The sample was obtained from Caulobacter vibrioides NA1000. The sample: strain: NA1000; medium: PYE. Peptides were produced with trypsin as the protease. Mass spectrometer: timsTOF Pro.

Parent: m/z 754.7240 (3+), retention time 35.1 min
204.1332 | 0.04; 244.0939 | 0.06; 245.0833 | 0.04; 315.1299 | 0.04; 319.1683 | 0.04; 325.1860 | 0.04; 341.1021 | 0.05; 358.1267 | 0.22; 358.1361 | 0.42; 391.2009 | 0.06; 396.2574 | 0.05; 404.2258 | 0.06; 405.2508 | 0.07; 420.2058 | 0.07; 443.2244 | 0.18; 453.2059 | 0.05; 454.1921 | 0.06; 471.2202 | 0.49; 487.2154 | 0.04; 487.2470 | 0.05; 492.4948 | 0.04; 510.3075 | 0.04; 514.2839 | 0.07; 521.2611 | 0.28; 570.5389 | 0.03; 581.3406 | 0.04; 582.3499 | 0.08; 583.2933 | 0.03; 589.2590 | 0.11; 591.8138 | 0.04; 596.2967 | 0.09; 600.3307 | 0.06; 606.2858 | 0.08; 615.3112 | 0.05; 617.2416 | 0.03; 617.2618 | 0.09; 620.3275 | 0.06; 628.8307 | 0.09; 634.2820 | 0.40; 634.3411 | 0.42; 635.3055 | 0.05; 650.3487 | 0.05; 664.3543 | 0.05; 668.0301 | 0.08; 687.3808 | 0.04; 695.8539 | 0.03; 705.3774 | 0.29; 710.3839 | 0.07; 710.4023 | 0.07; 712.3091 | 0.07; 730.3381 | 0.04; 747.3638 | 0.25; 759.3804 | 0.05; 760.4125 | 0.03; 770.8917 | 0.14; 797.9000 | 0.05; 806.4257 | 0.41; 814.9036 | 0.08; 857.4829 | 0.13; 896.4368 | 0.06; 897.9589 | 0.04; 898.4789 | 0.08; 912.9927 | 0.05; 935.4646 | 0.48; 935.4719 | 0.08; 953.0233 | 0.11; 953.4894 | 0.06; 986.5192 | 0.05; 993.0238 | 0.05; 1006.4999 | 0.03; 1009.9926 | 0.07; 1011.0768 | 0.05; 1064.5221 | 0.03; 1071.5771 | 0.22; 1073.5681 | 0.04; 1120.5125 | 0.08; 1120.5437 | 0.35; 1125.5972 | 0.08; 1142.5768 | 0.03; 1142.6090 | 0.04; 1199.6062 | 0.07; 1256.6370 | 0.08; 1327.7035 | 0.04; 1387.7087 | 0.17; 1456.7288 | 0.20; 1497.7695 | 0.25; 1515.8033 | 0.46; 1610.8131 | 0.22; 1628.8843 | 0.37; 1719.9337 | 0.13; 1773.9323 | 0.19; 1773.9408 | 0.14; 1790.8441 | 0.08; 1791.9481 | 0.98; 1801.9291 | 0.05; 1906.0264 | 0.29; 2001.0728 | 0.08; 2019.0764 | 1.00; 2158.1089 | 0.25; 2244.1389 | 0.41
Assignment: DQNLYIKPVAGGAETALTTDGK
Confidence: very strong, 99%
Mods: none | Elemental formula: C98H160N26O35 | Mass error: -1.7 ppm | From protein: Xaa-pro dipeptidyl-peptidase (CCNA_02237, A0A0H3CBJ5) | Residues: 168-189
Interpreted peaks: 204.1332 -> y2, 244.0939 -> b2, 315.1299 -> int(GGAE), 325.1860 -> int(PVAG), 358.1361 -> b3, 396.2574 -> int(KPVA), 405.2508 -> int(YIK), 420.2058 -> y4, 443.2244 -> a4, 453.2059 -> b4-H2O, 454.1921 -> b4-NH3, 471.2202 -> b4, 521.2611 -> y5, 591.8138 -> b11-NH3²⁺, 596.2967 -> y13²⁺, 600.3307 -> b11²⁺, 606.2858 -> a5, 617.2618 -> b5-NH3, 620.3275 -> b12-NH3²⁺, 628.8307 -> b12²⁺, 634.2820 -> b5, 634.3411 -> y6, 664.3543 -> b13²⁺, 687.3808 -> y7-H2O, 705.3774 -> y7, 730.3381 -> b6-NH3, 747.3638 -> b6, 770.8917 -> b15-NH3²⁺, 806.4257 -> y8, 814.9036 -> b16²⁺, 912.9927 -> b18-H2O²⁺, 935.4646 -> y9, 953.0233 -> y19²⁺, 1006.4999 -> y10, 1071.5771 -> b9, 1120.5437 -> y12, 1125.5972 -> b10-NH3, 1142.6090 -> b10, 1327.7035 -> b13, 1387.7087 -> y15, 1456.7288 -> b14, 1497.7695 -> y16-H2O, 1515.8033 -> y16, 1610.8131 -> b16-H2O, 1628.8843 -> y17, 1773.9408 -> y18-H2O, 1791.9481 -> y18, 2001.0728 -> y20-H2O, 2019.0764 -> y20